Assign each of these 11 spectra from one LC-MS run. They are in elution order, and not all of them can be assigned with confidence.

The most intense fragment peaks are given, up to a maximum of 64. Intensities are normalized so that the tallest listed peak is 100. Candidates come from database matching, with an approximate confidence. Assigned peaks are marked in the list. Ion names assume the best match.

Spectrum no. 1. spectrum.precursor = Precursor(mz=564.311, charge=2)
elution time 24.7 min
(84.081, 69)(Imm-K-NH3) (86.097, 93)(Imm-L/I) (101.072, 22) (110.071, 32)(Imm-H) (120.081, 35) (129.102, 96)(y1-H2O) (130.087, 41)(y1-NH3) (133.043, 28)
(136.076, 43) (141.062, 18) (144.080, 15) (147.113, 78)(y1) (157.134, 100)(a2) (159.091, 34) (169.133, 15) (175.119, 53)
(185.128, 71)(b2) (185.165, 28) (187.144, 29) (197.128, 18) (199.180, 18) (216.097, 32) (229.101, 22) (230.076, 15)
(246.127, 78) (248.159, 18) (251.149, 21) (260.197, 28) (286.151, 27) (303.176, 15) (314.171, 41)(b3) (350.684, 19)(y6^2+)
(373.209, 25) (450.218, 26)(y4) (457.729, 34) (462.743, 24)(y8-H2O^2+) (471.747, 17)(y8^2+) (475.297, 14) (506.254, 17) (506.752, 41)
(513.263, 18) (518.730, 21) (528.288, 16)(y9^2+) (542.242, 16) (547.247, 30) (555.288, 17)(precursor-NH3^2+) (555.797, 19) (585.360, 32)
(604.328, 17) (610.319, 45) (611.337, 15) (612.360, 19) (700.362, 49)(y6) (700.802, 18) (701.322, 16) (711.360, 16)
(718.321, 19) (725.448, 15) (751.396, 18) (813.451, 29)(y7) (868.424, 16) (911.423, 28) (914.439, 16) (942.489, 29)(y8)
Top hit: ALEIHISTDK at M+1
Match confidence: 0.99
Formula: C49H83N13O17 | Neutral mass: 1126.607 Da (M+1 peak)

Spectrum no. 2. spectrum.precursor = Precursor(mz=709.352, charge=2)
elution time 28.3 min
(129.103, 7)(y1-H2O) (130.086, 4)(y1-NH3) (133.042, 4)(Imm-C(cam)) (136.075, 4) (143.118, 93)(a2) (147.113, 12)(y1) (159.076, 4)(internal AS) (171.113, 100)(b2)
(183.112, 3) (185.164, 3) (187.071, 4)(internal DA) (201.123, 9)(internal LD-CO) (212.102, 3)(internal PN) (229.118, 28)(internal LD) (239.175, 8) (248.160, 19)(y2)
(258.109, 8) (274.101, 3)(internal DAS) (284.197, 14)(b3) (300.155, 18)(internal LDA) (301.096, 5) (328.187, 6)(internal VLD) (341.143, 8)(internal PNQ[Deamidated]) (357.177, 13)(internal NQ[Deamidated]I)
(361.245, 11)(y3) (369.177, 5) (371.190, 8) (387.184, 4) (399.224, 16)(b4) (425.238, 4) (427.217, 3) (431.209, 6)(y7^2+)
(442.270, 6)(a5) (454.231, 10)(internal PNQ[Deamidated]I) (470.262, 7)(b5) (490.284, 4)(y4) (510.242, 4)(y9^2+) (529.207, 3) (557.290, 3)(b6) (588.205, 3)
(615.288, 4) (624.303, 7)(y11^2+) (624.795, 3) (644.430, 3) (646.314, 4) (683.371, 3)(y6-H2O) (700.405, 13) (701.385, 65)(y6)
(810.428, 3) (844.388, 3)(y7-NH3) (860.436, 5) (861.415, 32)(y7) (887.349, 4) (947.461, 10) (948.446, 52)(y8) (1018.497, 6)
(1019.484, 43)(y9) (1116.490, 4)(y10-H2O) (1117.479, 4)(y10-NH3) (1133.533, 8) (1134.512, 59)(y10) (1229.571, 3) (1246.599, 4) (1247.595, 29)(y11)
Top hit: AVLDASC[Carbamidomethyl]PNQ[Deamidated]ITK
Match confidence: 0.85
Close rivals: AVLDASC[Carbamidomethyl]PN[Deamidated]QITK, probability 0.15
Formula: C59H100N16O22S | Neutral mass: 1416.689 Da

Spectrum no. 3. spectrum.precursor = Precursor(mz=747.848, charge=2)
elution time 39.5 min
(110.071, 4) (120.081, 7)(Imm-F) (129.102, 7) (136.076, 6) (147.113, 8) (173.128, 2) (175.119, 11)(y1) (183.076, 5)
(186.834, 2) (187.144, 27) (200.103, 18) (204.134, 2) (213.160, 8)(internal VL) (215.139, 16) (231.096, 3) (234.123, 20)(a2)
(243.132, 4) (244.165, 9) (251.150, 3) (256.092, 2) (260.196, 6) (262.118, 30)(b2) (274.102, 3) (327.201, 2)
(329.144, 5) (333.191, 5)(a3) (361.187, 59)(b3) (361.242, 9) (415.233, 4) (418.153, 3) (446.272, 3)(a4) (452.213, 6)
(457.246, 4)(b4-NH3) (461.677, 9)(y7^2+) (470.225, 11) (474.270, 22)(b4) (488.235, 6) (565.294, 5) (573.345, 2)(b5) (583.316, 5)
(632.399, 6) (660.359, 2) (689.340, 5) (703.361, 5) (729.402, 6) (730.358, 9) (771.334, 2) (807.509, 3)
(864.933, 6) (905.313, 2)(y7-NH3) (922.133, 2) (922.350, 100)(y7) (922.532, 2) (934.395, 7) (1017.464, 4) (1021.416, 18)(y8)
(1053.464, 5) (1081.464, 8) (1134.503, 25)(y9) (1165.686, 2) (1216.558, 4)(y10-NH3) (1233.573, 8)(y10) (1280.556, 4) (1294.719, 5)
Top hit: NFVLVPC[Carbamidomethyl]SEC[Carbamidomethyl]NR
Match confidence: 0.80
Neutral mass: 1493.681 Da

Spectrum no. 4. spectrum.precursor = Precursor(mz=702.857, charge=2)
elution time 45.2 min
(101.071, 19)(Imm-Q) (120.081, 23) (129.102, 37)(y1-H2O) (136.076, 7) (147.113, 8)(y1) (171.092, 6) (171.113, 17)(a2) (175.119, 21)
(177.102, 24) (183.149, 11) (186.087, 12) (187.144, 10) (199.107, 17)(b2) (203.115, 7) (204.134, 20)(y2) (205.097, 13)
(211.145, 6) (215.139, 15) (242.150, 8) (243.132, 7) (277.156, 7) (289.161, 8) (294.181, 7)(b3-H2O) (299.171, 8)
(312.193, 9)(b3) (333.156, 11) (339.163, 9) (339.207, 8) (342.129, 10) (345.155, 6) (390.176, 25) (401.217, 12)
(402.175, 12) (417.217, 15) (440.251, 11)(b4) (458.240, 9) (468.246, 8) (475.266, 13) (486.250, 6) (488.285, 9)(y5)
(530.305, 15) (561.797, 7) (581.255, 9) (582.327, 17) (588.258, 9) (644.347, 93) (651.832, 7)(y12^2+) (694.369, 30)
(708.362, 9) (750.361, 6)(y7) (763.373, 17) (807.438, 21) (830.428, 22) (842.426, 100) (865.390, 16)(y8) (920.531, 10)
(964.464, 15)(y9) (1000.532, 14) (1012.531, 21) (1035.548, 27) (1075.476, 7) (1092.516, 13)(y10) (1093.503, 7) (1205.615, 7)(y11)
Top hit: TPIQVDMMANVGK at M+1
Match confidence: 0.99
Formula: C59H102N16O19S2 | Neutral mass: 1403.699 Da (M+1 peak)

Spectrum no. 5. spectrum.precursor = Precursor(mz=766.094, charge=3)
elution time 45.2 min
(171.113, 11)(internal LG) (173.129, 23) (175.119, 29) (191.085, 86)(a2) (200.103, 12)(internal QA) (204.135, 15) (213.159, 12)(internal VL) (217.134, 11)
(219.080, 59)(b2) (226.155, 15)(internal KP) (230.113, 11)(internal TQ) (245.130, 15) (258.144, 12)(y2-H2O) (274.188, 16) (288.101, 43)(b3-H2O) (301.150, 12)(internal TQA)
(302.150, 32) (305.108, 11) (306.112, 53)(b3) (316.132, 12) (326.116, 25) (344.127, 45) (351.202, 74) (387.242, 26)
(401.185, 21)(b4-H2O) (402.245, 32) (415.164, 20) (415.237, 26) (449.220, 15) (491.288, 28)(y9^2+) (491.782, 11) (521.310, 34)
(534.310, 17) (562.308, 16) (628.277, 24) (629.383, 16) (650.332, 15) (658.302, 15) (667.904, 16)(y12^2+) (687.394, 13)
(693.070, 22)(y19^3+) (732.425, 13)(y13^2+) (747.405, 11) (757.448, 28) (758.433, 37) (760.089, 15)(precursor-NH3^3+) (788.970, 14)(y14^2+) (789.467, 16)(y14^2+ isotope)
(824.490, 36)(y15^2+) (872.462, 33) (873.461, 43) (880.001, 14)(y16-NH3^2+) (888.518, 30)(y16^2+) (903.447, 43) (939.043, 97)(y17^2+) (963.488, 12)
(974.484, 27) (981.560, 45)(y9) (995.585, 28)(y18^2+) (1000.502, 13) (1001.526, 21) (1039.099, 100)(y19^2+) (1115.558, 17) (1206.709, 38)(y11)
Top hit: SMSITQAIEKPKPPEVLGLEK at M+1
Match confidence: 0.99
Formula: C102H175N25O32S | Neutral mass: 2295.260 Da (M+1 peak)

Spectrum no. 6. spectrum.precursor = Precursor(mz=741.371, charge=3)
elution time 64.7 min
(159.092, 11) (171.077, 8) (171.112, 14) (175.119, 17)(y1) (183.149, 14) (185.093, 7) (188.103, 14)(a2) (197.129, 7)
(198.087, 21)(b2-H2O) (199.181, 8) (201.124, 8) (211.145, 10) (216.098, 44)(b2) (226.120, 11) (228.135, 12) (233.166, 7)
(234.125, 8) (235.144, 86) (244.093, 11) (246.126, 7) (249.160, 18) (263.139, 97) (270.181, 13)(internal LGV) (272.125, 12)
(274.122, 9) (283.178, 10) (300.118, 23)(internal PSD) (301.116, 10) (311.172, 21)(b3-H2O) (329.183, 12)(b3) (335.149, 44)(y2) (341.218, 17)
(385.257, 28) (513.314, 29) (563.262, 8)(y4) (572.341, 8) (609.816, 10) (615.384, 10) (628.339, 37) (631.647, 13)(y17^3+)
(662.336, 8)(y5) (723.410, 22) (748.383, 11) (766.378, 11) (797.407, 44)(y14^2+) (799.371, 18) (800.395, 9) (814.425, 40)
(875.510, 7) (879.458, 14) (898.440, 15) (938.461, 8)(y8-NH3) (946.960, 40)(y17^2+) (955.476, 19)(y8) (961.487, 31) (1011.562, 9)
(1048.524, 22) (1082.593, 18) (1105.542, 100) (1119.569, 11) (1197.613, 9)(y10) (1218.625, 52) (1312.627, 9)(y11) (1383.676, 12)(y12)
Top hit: NTLPSDPLADELGVHVLDC[Carbamidomethyl]R at M+1
Match confidence: 0.99
Formula: C94H153N27O33S | Neutral mass: 2221.091 Da (M+1 peak)

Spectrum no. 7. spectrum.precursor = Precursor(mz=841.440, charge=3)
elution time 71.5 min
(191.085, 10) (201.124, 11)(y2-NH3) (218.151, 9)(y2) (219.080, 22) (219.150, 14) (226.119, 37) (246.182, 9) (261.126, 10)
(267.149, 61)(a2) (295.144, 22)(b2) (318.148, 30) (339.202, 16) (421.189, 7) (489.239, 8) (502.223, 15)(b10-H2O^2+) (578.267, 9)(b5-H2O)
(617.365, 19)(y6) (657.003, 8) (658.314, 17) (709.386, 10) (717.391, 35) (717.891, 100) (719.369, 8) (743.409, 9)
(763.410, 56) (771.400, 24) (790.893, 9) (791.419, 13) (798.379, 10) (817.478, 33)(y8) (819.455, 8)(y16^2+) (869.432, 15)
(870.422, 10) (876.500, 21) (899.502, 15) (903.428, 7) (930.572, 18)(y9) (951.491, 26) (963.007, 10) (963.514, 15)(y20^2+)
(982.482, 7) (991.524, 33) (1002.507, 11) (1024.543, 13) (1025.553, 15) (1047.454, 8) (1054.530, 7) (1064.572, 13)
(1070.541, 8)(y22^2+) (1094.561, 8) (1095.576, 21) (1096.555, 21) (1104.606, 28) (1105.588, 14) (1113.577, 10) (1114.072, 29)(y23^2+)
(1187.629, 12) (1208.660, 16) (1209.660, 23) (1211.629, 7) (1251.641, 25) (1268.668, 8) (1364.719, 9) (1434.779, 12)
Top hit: FFSDVSGGSHN[Deamidated]GLDGLISISVNVAK at M+1
Match confidence: 0.65
Close rivals: FFSDVSGGSHNGLDGLISISVNVAK at M+2, probability 0.15
Neutral mass: 2521.298 Da (M+1 peak)

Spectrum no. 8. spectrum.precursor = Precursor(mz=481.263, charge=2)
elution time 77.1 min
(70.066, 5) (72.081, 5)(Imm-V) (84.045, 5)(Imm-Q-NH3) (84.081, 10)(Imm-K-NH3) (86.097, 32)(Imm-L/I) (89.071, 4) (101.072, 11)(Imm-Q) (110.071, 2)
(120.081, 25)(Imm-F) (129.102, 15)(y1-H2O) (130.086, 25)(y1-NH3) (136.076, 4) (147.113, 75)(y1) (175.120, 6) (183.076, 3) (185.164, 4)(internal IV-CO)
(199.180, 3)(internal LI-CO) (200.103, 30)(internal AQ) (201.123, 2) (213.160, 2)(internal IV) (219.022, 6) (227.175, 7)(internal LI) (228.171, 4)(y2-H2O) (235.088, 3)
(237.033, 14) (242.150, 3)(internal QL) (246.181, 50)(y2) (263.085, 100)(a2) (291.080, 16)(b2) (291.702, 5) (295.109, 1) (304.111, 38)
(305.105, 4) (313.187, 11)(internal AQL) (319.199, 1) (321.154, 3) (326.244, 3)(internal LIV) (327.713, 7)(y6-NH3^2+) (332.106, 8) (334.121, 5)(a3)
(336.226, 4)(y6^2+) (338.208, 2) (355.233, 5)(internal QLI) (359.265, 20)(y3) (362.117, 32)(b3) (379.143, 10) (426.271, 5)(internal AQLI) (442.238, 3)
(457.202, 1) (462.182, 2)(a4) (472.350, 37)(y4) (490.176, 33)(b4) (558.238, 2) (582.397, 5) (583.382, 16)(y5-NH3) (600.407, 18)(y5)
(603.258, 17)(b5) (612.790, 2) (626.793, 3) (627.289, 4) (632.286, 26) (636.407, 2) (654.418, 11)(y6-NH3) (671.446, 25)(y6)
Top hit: C[Pyro-carbamidomethyl]FAQLIVK
Match confidence: 0.75
Neutral mass: 960.511 Da

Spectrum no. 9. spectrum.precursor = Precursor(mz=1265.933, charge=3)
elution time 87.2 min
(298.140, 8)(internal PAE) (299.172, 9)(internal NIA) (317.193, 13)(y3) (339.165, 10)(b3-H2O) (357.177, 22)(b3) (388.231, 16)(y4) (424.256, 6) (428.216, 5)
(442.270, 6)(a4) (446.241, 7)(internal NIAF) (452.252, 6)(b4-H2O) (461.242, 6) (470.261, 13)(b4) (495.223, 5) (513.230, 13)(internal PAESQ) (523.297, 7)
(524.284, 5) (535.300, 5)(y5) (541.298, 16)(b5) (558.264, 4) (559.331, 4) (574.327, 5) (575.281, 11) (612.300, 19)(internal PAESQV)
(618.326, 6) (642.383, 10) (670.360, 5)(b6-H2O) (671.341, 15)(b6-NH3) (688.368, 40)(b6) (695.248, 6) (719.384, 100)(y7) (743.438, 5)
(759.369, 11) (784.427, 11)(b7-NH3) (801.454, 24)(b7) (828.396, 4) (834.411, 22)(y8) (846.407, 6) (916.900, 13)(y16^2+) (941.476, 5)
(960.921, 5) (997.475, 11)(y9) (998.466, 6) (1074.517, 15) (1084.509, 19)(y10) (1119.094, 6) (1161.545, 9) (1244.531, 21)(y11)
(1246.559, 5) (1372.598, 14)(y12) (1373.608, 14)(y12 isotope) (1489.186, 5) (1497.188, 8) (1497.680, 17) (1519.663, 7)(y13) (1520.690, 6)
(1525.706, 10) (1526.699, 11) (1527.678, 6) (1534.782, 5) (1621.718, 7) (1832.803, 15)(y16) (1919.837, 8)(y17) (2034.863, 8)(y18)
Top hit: EINIAFIPAESQVFSLDSPDTFQC[Carbamidomethyl]SYDPSFAAAR at M+2
Match confidence: 0.98
Formula: C170H249N41O56S | Neutral mass: 3794.777 Da (M+2 peak)

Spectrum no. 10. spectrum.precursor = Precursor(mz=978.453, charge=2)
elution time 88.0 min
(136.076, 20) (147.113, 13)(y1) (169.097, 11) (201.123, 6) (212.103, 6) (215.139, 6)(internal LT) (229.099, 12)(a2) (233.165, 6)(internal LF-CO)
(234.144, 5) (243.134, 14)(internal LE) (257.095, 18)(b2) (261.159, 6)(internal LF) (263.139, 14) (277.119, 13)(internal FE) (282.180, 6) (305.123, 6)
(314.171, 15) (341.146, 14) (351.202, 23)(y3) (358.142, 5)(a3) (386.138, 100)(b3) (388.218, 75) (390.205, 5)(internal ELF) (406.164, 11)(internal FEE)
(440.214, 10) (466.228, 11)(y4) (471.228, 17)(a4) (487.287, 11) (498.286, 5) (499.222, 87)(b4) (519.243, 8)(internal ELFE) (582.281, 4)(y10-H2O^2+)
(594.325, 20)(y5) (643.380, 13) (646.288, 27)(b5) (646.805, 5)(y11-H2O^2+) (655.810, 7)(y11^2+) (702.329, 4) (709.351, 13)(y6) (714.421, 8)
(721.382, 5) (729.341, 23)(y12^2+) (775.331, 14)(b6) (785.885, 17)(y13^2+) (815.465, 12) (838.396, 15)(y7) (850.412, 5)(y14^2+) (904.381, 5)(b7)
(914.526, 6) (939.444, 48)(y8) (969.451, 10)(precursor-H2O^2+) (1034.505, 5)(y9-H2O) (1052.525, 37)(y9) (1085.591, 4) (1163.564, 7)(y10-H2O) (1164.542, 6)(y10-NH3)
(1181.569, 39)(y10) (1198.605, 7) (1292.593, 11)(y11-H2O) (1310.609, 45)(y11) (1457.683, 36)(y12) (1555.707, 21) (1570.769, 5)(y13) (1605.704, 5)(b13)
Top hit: C[Pyro-carbamidomethyl]LELFEELTEDKDGFK
Match confidence: 0.75
Neutral mass: 1954.891 Da

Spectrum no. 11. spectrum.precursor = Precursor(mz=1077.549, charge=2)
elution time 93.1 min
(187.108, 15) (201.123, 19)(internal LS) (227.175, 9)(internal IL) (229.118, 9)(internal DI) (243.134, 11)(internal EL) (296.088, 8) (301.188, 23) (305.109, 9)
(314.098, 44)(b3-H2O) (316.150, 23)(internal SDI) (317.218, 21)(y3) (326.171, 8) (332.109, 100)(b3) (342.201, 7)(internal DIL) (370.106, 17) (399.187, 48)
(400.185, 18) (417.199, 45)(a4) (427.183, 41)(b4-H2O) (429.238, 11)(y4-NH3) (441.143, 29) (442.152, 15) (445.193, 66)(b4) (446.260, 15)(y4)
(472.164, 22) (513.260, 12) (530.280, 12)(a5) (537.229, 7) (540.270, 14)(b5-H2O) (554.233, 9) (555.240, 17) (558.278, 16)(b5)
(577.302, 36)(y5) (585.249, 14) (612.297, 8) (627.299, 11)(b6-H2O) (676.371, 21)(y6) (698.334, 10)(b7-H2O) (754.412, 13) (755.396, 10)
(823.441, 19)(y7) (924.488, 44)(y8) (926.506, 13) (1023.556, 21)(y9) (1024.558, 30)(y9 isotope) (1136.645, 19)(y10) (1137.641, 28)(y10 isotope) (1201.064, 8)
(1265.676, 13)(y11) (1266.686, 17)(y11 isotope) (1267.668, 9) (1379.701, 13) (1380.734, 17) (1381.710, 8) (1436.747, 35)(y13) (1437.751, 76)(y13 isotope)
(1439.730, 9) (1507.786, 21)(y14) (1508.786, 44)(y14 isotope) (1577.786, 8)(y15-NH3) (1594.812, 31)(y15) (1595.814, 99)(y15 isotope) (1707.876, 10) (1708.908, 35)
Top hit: ESDILSAGNELVTFVMEGIK at M+2
Match confidence: 0.98
Formula: C94H154N22O33S | Neutral mass: 2153.083 Da (M+2 peak)

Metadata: Species sampled: Psylliodes chrysocephalus. Sample details: material: whole body, adult females (pool of 4). Peptides were produced with trypsin as the protease. MS instrument: Q Exactive | fragmentation: HCD.